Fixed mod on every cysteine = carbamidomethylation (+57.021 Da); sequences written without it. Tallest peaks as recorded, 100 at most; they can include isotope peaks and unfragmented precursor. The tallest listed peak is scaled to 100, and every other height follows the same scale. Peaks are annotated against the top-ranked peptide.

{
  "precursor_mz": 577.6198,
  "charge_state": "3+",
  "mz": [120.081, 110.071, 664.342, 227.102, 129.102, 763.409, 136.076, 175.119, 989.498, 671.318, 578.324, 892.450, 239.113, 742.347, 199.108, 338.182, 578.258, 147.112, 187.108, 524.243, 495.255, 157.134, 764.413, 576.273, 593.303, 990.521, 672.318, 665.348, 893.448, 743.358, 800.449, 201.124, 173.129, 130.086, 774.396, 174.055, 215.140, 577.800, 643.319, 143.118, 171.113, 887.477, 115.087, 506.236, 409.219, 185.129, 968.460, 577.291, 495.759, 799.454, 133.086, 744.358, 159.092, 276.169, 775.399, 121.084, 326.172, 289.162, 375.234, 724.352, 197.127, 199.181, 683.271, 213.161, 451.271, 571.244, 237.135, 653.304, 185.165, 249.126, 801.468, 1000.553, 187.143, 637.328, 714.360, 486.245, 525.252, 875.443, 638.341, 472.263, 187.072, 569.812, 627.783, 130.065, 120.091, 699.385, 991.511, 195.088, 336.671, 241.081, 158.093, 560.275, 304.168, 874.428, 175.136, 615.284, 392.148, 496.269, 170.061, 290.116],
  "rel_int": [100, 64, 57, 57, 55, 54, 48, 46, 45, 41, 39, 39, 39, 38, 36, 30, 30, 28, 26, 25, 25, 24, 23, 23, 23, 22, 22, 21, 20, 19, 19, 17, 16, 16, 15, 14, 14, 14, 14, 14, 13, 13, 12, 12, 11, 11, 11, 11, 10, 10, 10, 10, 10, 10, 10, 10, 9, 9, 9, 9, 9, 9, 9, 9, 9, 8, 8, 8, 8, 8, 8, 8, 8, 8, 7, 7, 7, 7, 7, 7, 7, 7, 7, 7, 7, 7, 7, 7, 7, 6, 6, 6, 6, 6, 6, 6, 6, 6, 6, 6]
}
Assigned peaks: 110.071: Imm-H; 120.081: Imm-F; 121.084: Imm-F isotope; 143.118: int(VA-CO); 158.093: y1-NH3+; 159.092: Imm-W; 171.113: int(VA); 173.129: int(VT-CO); 175.119: y1+; 187.072: int(AD); 199.108: int(PE-CO); 201.124: int(VT); 227.102: int(PE); 237.135: int(HV); 239.113: b2+; 276.169: y2+; 290.116: int(AW[Dioxidation]); 326.172: int(PEV); 338.182: b3+; 375.234: y3+; 409.219: b4+; 486.245: y8-H2O++; 495.255: y8++; 495.759: y8++ isotope; 506.236: b5-H2O+; 524.243: b5+; 593.303: y4+; 643.319: a6+; 653.304: b6-H2O+; 664.342: y5+; 665.348: y5+ isotope; 671.318: b6+; 672.318: b6+ isotope; 714.360: a7+; 742.347: b7+; 763.409: y6+; 764.413: y6+ isotope; 892.450: y7+; 893.448: y7+ isotope; 989.498: y8+
Leading candidate: THVADFAPEVAW[Dioxidation]VTR (good)
Modifications: dioxidation on W12
Formula: C78H115N21O24
Calculated monoisotopic mass: 1729.8424 Da
Precursor mass error: -2.8 ppm
Bond coverage: 13 of 14
Species: Homo sapiens
Order not shown by the fragments: T1-H2

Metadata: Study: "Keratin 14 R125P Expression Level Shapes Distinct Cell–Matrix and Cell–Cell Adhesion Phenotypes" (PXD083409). Sample source (organism): Homo sapiens. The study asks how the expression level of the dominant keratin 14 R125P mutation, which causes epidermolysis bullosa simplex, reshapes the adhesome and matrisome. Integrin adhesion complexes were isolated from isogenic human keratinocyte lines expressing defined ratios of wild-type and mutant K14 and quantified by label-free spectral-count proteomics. Sample details: material: integrin adhesion complexes from keratinocytes; time: 72 h culture; extract: DTBP-crosslinked integrin adhesion complex isolation, in-gel trypsin digestion. The proteins were cleaved with trypsin. These spectra were measured on Q Exactive HF.